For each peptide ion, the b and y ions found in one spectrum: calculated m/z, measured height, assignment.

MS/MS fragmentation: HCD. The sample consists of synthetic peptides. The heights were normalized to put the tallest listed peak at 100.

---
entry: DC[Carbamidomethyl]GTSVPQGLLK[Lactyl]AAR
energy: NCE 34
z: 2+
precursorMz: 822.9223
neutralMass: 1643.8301
msms:
  175.119: 7  # y1
  246.156: 2  # y2
  317.193: 2  # y3
  333.086: 6  # b3
  513.309: 4  # y9²⁺
  517.309: 3  # y4
  630.393: 3  # y5
  800.499: 6  # y7
  902.367: 2  # b9
  928.557: 2  # y8
  1025.610: 100  # y9
  1124.679: 5  # y10
  1211.711: 8  # y11
  1369.780: 3  # y13

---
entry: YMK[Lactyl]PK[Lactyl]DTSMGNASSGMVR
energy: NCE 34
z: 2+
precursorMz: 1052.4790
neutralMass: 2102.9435
msms:
  175.119: 38  # y1
  495.227: 37  # b3
  878.415: 39  # y9
  1009.455: 21  # y10
  1096.487: 39  # y11
  1197.535: 32  # y12
  1312.562: 40  # y13
  1609.731: 100  # y15

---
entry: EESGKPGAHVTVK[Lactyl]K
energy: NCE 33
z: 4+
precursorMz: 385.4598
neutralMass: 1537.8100
msms:
  147.113: 23  # y1
  347.229: 80  # y2
  392.240: 24  # y6²⁺
  427.582: 9  # y12³⁺
  427.758: 9  # y7²⁺
  446.297: 17  # y3
  456.269: 22  # y8²⁺
  504.795: 100  # y9²⁺
  547.345: 58  # y4
  646.413: 34  # y5
  783.472: 12  # y6
  911.531: 12  # y8